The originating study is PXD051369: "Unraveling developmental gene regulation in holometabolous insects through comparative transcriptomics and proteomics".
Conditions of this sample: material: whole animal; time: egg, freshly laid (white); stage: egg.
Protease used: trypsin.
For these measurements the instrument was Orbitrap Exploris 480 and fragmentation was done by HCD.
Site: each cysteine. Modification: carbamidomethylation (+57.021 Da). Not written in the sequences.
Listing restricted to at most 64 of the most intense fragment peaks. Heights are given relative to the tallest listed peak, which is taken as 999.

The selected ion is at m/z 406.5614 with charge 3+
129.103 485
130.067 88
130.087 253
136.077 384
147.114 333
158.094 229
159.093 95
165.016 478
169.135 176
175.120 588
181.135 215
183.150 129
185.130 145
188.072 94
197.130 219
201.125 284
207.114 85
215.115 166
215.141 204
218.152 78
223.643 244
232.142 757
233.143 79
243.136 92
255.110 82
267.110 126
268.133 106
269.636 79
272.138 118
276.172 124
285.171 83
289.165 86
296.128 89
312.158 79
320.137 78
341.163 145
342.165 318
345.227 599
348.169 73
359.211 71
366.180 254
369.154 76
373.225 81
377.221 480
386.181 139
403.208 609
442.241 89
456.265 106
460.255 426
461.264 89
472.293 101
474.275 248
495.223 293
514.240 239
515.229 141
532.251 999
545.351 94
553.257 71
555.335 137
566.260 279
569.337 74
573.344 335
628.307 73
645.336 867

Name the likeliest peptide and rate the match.
KFTPVLENNR, 99%

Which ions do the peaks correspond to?
y1-NH3: 158.09
y1: 175.12
y2-NH3: 272.14
b2: 276.17
y2: 289.17
b3-H2O: 359.21
b3: 377.22
y3-NH3: 386.18
y3: 403.21
b4-H2O: 456.27
b4: 474.28
y4-H2O: 514.24
y4-NH3: 515.23
y4: 532.25
a5: 545.35
b5-H2O: 555.34
b5: 573.34
y5-NH3: 628.31
y5: 645.34

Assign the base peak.
Peak m/z 532.251 -> y4: the last 4 residues (ENNR), charge 1+.

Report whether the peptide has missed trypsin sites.
1 found, after K1.